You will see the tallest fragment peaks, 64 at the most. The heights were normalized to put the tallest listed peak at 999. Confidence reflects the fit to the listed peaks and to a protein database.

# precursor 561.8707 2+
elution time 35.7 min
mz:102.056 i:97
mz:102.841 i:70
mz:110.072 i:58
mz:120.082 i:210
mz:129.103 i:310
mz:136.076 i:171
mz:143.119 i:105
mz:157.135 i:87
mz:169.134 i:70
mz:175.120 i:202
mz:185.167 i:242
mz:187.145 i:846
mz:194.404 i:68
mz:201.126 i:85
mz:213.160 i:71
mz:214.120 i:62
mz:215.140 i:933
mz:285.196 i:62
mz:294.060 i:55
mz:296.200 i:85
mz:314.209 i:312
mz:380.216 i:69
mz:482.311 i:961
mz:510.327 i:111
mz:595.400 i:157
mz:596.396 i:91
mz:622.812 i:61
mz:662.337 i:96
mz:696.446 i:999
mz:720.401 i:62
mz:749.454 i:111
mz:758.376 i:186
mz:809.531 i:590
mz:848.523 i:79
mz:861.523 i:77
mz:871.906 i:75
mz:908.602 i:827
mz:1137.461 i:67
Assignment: TIVITLPPLR, probability 99%
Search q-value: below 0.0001; Order not fixed by the main ion series: T1-I2, P7-L9
Ion assignments:
ion	m/z
y6	696.45
y4	482.31
b2	215.14
a2	187.15
y8	908.60
y7	809.53
b3	314.21
internal IV-28	185.17
y1	175.12
y5	595.40
b5-18	510.33
b3-18	296.20
internal IV	213.16

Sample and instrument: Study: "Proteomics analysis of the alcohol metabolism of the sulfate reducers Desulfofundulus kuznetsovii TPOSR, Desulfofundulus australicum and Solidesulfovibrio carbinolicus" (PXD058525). Sample details: material: cells; genotype: wild type; treatment: electron donor: methanol; dose: 20 mM; medium: sulfate basal medium with cobalt and vitamin B12; time: mid-exponential phase. Digestion was done with trypsin. Data were collected with HCD fragmentation on Orbitrap Exploris 480.